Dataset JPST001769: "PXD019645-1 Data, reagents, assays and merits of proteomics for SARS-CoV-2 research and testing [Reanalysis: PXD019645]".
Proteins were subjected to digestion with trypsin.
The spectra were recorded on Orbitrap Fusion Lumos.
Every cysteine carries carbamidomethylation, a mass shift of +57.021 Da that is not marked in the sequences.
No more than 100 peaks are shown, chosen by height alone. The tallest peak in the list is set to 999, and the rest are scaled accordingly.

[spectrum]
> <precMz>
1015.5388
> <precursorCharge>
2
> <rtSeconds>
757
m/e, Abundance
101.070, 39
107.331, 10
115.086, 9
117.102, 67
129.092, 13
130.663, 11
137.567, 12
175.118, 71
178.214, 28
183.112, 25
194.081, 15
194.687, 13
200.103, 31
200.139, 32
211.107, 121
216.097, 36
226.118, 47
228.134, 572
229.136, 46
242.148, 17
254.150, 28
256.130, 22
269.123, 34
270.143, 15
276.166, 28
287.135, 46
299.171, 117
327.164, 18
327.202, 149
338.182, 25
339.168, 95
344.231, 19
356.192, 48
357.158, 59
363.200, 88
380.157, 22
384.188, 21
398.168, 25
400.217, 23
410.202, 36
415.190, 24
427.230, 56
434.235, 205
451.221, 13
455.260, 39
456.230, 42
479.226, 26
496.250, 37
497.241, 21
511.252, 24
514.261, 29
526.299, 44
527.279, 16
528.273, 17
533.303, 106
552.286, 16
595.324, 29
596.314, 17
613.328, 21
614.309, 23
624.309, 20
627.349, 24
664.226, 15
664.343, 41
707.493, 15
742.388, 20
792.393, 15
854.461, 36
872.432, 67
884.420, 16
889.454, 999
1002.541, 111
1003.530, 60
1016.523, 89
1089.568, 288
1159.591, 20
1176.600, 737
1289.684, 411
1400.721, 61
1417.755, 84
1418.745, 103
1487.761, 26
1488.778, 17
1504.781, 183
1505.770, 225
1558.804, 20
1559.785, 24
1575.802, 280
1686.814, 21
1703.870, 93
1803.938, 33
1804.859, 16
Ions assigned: 175.118 [y1 +R], 276.166 [y2 +T], 363.200 [y3 +S], 434.235 [y4 +A], 533.303 [y5 +V], 664.343 [y6 +M], 792.393 [y7 +Q], 889.454 [y8 +P], 1002.541 [y9 +L], 1089.568 [y10 +S], 1176.600 [y11 +S], 1289.684 [y12 +L], 1417.755 [y13 +Q], 1504.781 [y14 +S], 1575.802 [y15 +A], 1703.870 [y16 +Q], 228.134 [b2 +VQ], 327.202 [b3 +V], 455.260 [b4 +Q], 526.299 [b5 +A], 613.328 [b6 +S], 872.432 [y8-NH3], 1400.721 [y13-NH3], 1487.761 [y14-NH3], 211.107 [b2-NH3], 595.324 [b6-H2O], 200.139 [a2], 200.103 [int QA], 216.097 [int SQ], 226.118 [int PQ], 242.148 [int QL], 269.123 [int QAS-H2O], 287.135 [int QAS], 299.171 [int VQA], 356.192 [int QVQ], 357.158 [int PQM], 400.217 [int ASQL], 415.190 [int QASQ], 427.230 [int QVQA], 101.070 [immonium Q], 229.136 [b2 M+1]
Top candidate: VQVQASQLSSLPQMVASTR
Reliability: 0.99
Formula: C85H148N26O29S; Calculated monoisotopic mass: 2029.0626 Da; Error: +0.2 ppm; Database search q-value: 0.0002; Observed mass: 2029.063 Da; Residues the ladder does not order: V1-Q2